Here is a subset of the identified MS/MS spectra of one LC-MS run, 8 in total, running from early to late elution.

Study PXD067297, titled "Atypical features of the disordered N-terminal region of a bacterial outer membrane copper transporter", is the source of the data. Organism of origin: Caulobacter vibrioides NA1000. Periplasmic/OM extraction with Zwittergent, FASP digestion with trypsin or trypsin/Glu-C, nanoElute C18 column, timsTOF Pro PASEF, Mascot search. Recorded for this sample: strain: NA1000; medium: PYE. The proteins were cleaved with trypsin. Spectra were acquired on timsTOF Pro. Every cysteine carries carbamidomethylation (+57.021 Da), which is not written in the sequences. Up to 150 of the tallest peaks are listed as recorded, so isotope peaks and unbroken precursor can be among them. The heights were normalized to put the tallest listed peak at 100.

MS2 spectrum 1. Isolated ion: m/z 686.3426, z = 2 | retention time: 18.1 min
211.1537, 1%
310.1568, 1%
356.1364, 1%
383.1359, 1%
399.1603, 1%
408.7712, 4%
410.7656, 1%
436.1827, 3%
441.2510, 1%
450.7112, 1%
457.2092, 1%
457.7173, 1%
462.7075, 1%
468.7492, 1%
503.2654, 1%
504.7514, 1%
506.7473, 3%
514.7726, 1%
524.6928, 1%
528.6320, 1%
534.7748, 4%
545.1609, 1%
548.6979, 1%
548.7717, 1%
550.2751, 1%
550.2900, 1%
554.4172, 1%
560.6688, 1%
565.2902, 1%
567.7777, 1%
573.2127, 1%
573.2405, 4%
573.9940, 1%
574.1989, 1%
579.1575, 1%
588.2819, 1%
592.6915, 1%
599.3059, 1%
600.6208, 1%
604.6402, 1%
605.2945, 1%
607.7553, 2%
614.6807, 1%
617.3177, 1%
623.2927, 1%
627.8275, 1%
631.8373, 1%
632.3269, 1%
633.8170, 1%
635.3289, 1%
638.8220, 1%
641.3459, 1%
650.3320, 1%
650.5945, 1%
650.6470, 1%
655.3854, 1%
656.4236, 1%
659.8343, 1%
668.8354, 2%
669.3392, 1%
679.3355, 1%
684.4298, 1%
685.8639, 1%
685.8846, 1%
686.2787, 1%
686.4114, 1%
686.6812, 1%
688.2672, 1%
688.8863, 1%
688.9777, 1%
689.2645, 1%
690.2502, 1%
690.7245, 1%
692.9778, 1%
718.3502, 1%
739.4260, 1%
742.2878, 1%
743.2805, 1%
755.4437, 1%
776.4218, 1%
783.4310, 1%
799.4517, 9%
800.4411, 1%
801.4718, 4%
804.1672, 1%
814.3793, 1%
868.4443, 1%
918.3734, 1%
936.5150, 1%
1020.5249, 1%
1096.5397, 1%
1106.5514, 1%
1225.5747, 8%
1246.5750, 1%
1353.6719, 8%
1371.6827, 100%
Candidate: RVVVVMDHCEK (prob. 90%)
Fragment assignments:
* 436.1827 = y3
* 573.2405 = y4
* 688.2672 = y5
* 918.3734 = y7
* 799.4517 = b7
* 468.7492 = b8 2+
* 1096.5397 = b9
* 548.7717 = b9 2+
* 1225.5747 = b10
* 1371.6827 = prec
* 689.2645 = y5 M+1

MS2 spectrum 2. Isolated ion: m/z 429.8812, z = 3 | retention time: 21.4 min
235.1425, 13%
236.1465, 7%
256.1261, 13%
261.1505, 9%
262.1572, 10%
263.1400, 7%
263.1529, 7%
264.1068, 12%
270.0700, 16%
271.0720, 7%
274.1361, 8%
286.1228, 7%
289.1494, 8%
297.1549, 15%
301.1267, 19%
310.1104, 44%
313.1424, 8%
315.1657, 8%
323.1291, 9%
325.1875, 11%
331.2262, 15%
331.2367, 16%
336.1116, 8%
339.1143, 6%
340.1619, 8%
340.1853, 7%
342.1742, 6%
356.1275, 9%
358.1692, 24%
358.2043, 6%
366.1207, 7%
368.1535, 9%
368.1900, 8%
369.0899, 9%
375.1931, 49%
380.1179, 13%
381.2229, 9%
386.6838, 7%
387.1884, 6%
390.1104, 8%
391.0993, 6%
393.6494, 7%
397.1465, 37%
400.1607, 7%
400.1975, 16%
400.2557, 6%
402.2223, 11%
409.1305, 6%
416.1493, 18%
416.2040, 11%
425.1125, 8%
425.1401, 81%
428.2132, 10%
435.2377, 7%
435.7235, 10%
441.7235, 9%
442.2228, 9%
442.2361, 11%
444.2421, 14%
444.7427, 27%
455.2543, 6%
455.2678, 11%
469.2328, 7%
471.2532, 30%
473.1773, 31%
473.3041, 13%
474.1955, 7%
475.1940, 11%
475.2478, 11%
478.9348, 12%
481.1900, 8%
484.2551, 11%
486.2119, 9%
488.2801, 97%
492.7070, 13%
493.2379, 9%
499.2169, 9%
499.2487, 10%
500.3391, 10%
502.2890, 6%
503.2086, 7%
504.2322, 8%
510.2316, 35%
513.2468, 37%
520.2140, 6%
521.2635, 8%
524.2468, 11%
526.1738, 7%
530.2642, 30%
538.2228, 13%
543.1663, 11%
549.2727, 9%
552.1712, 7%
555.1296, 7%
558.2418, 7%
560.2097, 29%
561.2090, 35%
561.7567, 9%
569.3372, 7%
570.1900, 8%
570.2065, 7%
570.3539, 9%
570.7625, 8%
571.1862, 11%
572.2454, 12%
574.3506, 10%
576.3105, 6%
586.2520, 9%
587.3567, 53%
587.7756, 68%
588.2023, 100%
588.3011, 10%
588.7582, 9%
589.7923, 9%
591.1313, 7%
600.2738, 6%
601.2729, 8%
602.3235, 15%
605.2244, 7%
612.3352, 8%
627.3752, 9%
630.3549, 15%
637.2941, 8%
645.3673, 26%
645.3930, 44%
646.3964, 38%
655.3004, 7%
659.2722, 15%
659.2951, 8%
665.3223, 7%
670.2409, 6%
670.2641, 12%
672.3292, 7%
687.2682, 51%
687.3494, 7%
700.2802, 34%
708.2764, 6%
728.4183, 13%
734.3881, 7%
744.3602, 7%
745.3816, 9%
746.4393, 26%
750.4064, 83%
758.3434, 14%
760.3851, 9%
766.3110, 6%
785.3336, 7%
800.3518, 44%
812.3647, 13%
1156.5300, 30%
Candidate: LDGDHYVLNGGK (prob. 99%)
Fragment assignments:
* 261.1505 = y3
* 375.1931 = y4
* 488.2801 = y5
* 587.3567 = y6
* 750.4064 = y7
* 444.2421 = y8 2+
* 530.2642 = y10 2+
* 587.7756 = y11 2+
* 538.2228 = b5
* 800.3518 = b7
* 358.1692 = y4-NH3
* 471.2532 = y5-NH3
* 435.7235 = y8-NH3 2+
* 493.2379 = y9-NH3 2+
* 521.2635 = y10-H2O 2+
* 1156.5300 = y11-H2O
* 520.2140 = b5-H2O
* 510.2316 = a5
* 310.1104 = GDH internal
* 342.1742 = LNGG internal
* 400.1975 = HYV internal
* 425.1401 = DGDH internal
* 473.1773 = GDHY internal

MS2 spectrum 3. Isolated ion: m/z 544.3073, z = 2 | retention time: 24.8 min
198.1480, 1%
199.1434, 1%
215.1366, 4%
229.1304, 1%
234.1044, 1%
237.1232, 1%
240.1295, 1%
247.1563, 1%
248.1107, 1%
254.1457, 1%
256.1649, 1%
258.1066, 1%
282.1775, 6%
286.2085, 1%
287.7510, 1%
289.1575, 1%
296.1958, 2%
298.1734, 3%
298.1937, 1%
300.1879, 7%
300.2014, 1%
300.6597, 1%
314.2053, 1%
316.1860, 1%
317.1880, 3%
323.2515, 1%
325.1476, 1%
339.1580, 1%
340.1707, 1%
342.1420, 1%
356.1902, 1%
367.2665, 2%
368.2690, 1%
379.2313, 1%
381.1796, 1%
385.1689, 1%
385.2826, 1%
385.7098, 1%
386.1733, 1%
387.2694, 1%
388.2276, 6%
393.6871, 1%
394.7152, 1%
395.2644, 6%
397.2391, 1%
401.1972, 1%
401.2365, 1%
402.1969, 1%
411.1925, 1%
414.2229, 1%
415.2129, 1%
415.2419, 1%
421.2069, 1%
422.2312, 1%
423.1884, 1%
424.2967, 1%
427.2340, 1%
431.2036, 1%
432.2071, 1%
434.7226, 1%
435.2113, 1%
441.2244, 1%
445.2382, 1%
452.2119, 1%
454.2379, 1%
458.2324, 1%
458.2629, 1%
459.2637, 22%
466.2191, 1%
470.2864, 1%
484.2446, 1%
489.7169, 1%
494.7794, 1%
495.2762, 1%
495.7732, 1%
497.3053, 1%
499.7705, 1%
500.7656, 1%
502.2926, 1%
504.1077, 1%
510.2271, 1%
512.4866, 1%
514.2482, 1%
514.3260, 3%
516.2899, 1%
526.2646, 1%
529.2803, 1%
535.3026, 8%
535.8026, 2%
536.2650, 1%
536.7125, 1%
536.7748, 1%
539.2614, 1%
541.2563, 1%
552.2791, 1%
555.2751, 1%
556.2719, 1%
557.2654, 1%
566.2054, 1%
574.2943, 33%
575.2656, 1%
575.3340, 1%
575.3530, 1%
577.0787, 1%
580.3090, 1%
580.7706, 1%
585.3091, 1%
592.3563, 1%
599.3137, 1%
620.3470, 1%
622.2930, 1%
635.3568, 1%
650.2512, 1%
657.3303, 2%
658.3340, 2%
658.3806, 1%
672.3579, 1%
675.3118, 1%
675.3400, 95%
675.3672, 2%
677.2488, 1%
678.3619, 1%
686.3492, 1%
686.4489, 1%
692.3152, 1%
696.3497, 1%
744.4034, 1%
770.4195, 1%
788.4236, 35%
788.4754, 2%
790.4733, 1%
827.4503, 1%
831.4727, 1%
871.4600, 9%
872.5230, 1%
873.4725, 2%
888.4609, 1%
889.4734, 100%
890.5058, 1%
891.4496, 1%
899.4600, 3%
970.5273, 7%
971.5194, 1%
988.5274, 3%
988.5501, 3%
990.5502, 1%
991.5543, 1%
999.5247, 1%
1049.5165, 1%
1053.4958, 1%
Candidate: VVTLTDAAAAR (prob. 99%)
Fragment assignments:
* 317.1880 = y3
* 388.2276 = y4
* 459.2637 = y5
* 574.2943 = y6
* 675.3400 = y7
* 788.4236 = y8
* 394.7152 = y8 2+
* 889.4734 = y9
* 445.2382 = y9 2+
* 988.5501 = y10
* 494.7794 = y10 2+
* 199.1434 = b2
* 300.1879 = b3
* 514.3260 = b5
* 229.1304 = y2-NH3
* 557.2654 = y6-NH3
* 657.3303 = y7-H2O
* 770.4195 = y8-H2O
* 385.7098 = y8-H2O 2+
* 871.4600 = y9-H2O
* 970.5273 = y10-H2O
* 282.1775 = b3-H2O
* 395.2644 = b4-H2O
* 535.3026 = prec-H2O 2+
* 215.1366 = TL internal
* 258.1066 = DAA internal
* 296.1958 = VTL-H2O internal
* 298.1734 = TLT-H2O internal
* 314.2053 = VTL internal
* 316.1860 = TLT internal
* 495.2762 = y10 2+ M+1
* 495.7732 = y10 2+ M+2
* 535.8026 = prec-H2O 2+ M+1

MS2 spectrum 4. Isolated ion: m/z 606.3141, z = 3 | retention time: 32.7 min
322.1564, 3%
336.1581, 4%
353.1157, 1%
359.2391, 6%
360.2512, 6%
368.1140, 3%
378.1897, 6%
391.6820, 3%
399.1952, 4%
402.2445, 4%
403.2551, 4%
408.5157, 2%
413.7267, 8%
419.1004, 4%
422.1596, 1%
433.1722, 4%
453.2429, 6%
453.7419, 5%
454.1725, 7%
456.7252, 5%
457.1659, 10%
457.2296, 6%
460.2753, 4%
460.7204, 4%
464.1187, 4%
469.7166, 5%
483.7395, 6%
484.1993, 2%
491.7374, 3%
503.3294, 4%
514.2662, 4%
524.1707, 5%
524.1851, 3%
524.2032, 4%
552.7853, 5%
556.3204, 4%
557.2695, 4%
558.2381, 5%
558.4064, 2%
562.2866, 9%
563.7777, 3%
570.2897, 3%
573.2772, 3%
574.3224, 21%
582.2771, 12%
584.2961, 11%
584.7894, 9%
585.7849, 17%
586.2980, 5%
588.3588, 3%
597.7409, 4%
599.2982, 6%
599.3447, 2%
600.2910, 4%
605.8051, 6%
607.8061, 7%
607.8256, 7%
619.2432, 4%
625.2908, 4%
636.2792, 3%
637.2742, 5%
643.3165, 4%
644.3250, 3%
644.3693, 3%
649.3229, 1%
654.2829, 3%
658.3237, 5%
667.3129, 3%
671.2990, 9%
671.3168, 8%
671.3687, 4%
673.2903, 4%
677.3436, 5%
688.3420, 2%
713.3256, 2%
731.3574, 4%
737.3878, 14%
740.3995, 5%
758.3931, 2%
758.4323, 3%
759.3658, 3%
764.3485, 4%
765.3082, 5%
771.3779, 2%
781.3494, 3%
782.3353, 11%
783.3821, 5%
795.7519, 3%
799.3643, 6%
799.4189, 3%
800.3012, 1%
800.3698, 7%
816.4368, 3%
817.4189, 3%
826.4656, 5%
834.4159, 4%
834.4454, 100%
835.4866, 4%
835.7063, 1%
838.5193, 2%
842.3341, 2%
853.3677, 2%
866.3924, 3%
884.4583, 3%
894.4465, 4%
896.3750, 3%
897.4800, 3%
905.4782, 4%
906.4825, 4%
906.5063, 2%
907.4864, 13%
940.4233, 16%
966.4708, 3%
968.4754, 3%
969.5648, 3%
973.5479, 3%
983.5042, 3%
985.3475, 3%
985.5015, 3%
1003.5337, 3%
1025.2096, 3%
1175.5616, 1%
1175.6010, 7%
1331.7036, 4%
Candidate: NNGTNGLQLAPYATVQR (prob. 90%)
Fragment assignments:
* 402.2445 = y3
* 574.3224 = y5
* 737.3878 = y6
* 834.4454 = y7
* 905.4782 = y8
* 453.2429 = y8 2+
* 671.3168 = b7
* 799.3643 = b8
* 556.3204 = y5-H2O
* 816.4368 = y7-H2O
* 817.4189 = y7-NH3
* 654.2829 = b7-NH3
* 781.3494 = b8-H2O
* 782.3353 = b8-NH3
* 894.4465 = b9-H2O
* 966.4708 = b10-NH3
* 643.3165 = a7
* 453.7419 = y8 2+ M+1
* 644.3250 = a7 M+1
* 906.4825 = y8 M+1

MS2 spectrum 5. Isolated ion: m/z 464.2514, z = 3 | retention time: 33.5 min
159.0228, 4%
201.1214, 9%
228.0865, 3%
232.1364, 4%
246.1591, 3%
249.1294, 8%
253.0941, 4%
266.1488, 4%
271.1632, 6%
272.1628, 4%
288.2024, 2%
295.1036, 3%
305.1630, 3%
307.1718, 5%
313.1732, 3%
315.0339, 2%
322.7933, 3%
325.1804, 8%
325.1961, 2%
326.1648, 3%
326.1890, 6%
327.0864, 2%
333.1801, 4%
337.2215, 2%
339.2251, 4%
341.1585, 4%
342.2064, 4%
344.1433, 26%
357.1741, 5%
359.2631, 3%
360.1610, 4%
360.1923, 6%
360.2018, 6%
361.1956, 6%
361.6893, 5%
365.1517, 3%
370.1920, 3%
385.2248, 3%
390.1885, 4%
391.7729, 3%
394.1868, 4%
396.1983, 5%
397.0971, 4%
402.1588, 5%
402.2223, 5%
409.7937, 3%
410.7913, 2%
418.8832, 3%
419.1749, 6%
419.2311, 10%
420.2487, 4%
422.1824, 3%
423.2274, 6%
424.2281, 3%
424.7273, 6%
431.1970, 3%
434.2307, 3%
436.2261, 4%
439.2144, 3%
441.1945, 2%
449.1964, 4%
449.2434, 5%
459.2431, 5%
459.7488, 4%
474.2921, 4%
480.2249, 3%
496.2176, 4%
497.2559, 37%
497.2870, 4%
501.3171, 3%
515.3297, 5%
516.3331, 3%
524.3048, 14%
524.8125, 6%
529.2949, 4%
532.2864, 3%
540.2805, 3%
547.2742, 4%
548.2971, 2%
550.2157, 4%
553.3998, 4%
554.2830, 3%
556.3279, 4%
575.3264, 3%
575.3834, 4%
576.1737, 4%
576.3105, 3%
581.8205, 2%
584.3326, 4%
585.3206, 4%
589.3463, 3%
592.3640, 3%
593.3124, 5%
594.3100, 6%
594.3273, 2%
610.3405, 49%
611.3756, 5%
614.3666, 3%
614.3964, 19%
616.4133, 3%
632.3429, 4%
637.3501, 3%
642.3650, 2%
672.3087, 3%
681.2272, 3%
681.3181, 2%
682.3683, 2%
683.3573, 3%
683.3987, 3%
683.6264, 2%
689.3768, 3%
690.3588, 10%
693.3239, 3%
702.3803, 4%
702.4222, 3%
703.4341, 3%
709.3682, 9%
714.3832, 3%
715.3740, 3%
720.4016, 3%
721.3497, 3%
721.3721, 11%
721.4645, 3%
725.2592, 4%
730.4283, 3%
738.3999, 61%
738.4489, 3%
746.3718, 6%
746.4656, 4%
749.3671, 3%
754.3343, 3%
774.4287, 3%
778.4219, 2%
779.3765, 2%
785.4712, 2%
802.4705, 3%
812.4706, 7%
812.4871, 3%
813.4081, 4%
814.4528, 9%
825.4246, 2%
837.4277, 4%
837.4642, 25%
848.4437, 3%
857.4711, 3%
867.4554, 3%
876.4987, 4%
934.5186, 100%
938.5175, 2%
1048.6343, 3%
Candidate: DLDLPVQIHNAR (prob. 99%)
Fragment assignments:
* 246.1591 = y2
* 360.2018 = y3
* 497.2559 = y4
* 249.1294 = y4 2+
* 610.3405 = y5
* 738.3999 = y6
* 837.4642 = y7
* 419.2311 = y7 2+
* 934.5186 = y8
* 524.3048 = y9 2+
* 581.8205 = y10 2+
* 344.1433 = b3
* 554.2830 = b5
* 480.2249 = y4-NH3
* 593.3124 = y5-NH3
* 721.3721 = y6-NH3
* 459.2431 = y8-NH3 2+
* 439.2144 = b4-H2O
* 201.1214 = a2
* 436.2261 = IHNA internal
* 575.3264 = PVQIH internal
* 459.7488 = y8-NH3 2+ M+1

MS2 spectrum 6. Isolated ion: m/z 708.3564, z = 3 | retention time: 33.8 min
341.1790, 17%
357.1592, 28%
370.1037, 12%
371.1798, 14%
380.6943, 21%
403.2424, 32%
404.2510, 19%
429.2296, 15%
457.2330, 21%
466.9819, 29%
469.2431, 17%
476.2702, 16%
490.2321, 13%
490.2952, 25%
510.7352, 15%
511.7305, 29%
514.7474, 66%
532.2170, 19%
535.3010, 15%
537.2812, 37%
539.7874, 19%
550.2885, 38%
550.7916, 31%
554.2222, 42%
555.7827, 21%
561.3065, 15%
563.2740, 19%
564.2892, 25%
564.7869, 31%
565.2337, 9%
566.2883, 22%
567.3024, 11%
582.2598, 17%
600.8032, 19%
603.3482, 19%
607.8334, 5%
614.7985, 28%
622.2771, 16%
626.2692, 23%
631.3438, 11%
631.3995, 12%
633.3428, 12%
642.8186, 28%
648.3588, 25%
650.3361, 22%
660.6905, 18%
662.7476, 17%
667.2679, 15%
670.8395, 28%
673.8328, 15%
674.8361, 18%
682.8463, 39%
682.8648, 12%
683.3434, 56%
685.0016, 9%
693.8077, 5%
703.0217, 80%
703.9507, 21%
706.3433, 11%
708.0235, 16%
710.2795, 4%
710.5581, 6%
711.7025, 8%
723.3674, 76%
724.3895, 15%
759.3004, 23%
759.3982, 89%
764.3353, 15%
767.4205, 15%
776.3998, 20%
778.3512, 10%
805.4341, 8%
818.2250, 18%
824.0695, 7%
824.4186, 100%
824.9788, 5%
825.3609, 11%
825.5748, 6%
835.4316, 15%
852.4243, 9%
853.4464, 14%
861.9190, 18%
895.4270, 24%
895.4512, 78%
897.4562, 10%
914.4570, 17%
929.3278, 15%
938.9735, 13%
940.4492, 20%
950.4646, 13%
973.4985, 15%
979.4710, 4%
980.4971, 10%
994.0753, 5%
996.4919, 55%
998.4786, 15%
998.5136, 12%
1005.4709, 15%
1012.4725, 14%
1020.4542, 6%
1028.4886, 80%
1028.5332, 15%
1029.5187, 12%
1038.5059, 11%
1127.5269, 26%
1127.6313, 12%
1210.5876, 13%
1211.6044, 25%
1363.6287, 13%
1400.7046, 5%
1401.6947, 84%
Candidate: VFRPMQPGDVTATYANIDK (prob. 99%)
Fragment assignments:
* 723.3674 = y6
* 824.4186 = y7
* 895.4512 = y8
* 996.4919 = y9
* 1210.5876 = y11
* 682.8463 = y13 2+
* 938.9735 = y17 2+
* 403.2424 = b3
* 631.3438 = b5
* 759.3982 = b6
* 457.2330 = b8 2+
* 1028.4886 = b9
* 514.7474 = b9 2+
* 564.2892 = b10 2+
* 650.3361 = b12 2+
* 1400.7046 = b13
* 706.3433 = y6-NH3
* 979.4710 = y9-NH3
* 490.2321 = y9-NH3 2+
* 673.8328 = y13-H2O 2+
* 555.7827 = b10-NH3 2+
* 1211.6044 = b11-NH3
* 603.3482 = a5
* 357.1592 = PMQ internal
* 564.7869 = b10 2+ M+1
* 683.3434 = y13 2+ M+1

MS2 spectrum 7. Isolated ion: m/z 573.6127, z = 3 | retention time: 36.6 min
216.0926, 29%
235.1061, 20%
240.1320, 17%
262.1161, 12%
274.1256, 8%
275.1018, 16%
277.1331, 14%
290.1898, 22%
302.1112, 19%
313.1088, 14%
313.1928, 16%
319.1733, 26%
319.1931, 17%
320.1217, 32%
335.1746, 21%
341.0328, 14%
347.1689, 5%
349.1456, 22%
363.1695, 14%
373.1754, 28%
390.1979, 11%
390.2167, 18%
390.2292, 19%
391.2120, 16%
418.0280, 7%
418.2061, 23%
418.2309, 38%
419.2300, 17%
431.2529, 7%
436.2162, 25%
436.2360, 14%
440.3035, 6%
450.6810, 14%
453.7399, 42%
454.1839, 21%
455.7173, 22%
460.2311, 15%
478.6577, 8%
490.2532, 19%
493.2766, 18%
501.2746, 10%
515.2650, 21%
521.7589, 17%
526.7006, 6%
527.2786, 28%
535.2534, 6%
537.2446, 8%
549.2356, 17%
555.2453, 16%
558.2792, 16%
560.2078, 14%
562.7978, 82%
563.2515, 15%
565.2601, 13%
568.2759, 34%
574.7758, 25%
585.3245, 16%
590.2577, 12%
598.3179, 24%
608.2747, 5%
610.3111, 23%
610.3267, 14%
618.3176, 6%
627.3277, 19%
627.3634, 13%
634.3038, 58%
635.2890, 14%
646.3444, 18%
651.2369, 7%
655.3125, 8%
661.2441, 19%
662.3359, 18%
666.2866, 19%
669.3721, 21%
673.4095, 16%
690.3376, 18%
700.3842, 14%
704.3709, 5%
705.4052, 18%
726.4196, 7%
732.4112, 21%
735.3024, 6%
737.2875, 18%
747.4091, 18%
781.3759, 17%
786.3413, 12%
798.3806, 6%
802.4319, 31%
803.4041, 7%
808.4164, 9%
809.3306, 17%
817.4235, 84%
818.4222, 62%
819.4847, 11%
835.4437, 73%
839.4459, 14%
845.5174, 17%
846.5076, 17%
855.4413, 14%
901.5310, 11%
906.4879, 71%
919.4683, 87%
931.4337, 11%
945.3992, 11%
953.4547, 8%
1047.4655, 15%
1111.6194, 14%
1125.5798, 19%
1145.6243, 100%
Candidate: GDFFGAAFAPAGHPSAAK (prob. 90%)
Fragment assignments:
* 610.3267 = y6
* 835.4437 = y9
* 418.2309 = y9 2+
* 906.4879 = y10
* 453.7399 = y10 2+
* 527.2786 = y11 2+
* 562.7978 = y12 2+
* 598.3179 = y13 2+
* 320.1217 = b3
* 666.2866 = b7
* 817.4235 = y9-H2O
* 618.3176 = y14-NH3 2+
* 302.1112 = b3-H2O
* 460.2311 = PAGHP internal
* 818.4222 = y9-H2O M+1

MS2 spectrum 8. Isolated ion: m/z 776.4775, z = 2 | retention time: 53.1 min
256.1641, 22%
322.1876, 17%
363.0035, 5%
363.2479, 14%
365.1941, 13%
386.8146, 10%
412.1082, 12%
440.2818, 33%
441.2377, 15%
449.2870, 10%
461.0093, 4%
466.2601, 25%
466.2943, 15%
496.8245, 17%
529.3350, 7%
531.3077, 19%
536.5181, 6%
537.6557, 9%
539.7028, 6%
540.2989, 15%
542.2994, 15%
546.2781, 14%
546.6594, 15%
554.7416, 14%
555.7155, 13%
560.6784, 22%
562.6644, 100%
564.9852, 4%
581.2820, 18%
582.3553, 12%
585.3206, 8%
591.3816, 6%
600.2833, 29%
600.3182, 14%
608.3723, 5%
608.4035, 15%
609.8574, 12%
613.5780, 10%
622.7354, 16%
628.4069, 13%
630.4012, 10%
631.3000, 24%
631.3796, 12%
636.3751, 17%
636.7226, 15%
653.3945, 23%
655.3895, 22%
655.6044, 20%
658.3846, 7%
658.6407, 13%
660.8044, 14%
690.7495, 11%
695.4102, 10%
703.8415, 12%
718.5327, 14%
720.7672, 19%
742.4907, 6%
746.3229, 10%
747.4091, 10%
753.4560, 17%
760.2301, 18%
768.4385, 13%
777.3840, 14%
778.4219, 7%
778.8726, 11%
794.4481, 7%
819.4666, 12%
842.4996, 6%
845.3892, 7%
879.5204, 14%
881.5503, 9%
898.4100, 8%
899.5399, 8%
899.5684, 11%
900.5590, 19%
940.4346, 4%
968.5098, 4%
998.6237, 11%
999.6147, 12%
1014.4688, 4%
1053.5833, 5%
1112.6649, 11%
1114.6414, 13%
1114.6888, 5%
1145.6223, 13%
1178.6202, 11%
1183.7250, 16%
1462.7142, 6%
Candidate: LAALANVGTLVAPLTK (prob. 90%)
Fragment assignments:
* 529.3350 = y5
* 628.4069 = y6
* 899.5684 = y9
* 998.6237 = y10
* 1112.6649 = y11
* 1183.7250 = y12
* 256.1641 = b3
* 440.2818 = b5
* 653.3945 = b7
* 881.5503 = y9-H2O
* 636.3751 = b7-NH3
* 794.4481 = b9-NH3